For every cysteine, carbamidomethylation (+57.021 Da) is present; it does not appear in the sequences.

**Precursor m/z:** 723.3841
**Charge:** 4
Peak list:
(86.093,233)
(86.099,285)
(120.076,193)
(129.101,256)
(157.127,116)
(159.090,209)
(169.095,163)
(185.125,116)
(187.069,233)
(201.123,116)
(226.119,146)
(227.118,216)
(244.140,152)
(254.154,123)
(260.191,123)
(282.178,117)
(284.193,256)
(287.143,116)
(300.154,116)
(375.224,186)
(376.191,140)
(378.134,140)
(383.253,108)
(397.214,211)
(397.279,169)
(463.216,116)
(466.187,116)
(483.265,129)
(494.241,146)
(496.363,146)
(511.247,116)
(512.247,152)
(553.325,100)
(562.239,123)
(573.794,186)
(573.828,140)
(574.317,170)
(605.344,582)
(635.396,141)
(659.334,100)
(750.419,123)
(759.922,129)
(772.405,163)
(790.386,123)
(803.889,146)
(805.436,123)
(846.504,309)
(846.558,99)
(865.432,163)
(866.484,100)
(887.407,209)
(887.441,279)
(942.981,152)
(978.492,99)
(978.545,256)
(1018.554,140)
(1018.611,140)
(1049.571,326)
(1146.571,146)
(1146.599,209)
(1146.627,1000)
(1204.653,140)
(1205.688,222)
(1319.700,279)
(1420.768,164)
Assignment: ALVLVPQEGVMFWTDWGDLKPGIYR
Match confidence: 0.90
Modifications: none
Calculated monoisotopic mass: 2889.4888 Da
Backbone bonds with an ion: 9 of 24
Precursor neutral mass: 2889.507 Da
Peak labels: {"605.344": "y5", "846.504": "y7", "86.099": "immonium L/I", "1319.700": "y11", "284.193": "b3", "159.090": "immonium W", "397.279": "b4", "803.889": "y13^2", "1018.554": "y9", "1204.653": "y10", "185.125": "b2", "511.247": "internal PQEGV"}

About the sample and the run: Species sampled: Homo sapiens. Digestion enzyme: trypsin. Measurements were performed with TripleTOF 5600 as the instrument.